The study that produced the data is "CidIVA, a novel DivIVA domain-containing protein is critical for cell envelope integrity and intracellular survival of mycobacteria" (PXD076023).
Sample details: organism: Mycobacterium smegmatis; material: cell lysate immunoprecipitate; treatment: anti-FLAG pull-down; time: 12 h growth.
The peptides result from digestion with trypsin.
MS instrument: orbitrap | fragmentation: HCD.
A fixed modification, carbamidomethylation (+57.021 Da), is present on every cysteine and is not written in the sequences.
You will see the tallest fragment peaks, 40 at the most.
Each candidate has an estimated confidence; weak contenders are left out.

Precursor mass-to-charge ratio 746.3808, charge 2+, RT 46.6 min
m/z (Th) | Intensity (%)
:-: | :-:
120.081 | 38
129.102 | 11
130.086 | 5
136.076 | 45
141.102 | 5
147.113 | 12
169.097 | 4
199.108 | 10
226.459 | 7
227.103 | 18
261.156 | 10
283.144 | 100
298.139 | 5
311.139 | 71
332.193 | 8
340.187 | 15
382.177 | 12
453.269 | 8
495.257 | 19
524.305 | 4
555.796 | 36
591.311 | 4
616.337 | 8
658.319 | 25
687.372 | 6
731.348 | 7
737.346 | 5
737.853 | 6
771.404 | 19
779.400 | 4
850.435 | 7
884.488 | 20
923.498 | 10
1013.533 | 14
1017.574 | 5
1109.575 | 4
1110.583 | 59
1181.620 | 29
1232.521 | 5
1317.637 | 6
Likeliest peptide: FYAPELLYYANK
Confidence in the match: 99%
Competing matches: none in contention
Mods: none | Theoretical neutral mass: 1490.7446 Da | Matched intensity: 89% | Bonds covered: 10 of 11 | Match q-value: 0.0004 | Cleavage: one end was not made by the enzyme
Peak identities:
imm. F	120.081
y1-H2O	129.102
y1-NH3	130.086
imm. Y	136.076
AP-CO internal	141.102
y1	147.113
AP internal	169.097
PE-CO internal	199.108
PE internal	227.103
y2	261.156
a2	283.144
APE internal	298.139
b2	311.139
y3	332.193
PEL internal	340.187
b3	382.177
PELL internal	453.269
y4	495.257
y9++	555.796
y10++	591.311
PELLY internal	616.337
y5	658.319
y6	771.404
PELLYY internal	779.400
y7	884.488
y8	1013.533
y9	1110.583
y10	1181.620